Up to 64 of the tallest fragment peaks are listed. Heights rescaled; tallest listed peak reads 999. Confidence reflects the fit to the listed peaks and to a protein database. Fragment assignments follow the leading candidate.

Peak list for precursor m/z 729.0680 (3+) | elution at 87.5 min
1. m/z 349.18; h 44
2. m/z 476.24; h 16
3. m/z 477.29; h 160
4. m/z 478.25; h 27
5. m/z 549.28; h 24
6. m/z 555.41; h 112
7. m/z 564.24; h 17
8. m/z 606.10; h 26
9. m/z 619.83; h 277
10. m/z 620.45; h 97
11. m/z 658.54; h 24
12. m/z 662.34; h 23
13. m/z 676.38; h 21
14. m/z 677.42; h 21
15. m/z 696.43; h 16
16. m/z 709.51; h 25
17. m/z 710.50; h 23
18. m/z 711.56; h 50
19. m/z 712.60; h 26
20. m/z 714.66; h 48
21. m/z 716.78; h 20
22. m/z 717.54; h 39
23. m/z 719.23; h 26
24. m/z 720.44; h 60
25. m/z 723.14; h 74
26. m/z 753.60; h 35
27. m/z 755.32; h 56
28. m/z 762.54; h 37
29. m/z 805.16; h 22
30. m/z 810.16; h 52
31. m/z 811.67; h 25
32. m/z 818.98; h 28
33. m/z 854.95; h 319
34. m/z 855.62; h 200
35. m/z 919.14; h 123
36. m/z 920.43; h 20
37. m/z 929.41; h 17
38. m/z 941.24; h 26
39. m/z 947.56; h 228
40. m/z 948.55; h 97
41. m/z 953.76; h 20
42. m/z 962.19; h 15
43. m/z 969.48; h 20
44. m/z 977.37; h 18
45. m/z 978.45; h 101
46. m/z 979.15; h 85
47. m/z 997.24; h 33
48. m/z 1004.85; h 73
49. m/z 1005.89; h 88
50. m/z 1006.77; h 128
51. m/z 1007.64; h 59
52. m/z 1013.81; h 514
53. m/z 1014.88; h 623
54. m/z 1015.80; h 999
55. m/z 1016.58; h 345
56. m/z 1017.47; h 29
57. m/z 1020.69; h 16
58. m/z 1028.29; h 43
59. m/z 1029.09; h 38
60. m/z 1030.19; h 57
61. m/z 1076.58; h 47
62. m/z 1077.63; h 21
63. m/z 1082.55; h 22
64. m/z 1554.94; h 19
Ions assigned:
- y3 +SSR, 349.18
- y5 +AE, 549.28
- y6 +I, 662.34
- y9 +PTS, 947.56
- y10 +E, 1076.58
- y12^2 +LK[+304.2071], 811.67
- b2 +[+304.2071]-GD, 477.29
- b3 +S, 564.24
- b5^2 +LK[+304.2071], 555.41
- b6^2 +E, 619.83
- b8^2 +PT, 719.23
- b9^2 +S, 762.54
- b10^2 +I, 818.98
- b12^2 +AE, 919.14
- b14^2 +SS, 1005.89
- b9-18^2, 753.60
- b10-18^2, 810.16
- y13^2 or b11^2, 854.95
- precursor-18^3, 723.14
- y9+i, 948.55
- y10+i, 1077.63
Plausible peptides:
#1 [+304.2071]-GDSLK[+304.2071]EPTSIAESSR, probability 0.99
Elemental formula: C80[13C]14H159N21[15N]4O33 | Monoisotopic mass: 2184.1883 Da | Precursor error: -2.8 ppm | Share of listed intensity explained: 31% | Protein match: Palmitoyltransferase ZDHHC5 (ZDHHC5, Q9C0B5) | Location: 378-392 | Protein's organism: Homo sapiens | Neutral mass: 2184.182 Da | Order not fixed by the main ion series: G1-D2, L4-K5, P7-T8, A11-E12

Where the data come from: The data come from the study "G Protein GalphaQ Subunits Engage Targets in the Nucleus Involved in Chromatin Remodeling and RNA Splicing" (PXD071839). The sample was prepared from Homo sapiens. Conditions of this sample: strain: HEK293A; material: cells; extract: streptavidin pulldown of biotinylated proteins; multiplexed conditions: Galphaq(Q209L)-TurboID, Galphaq(wild type)-TurboID, TurboID-CaaX control. Proteins were digested with trypsin. Tandem mass spectra were obtained on Orbitrap Fusion by means of CID fragmentation. The fragment scans are low resolution (about ±0.5 m/z).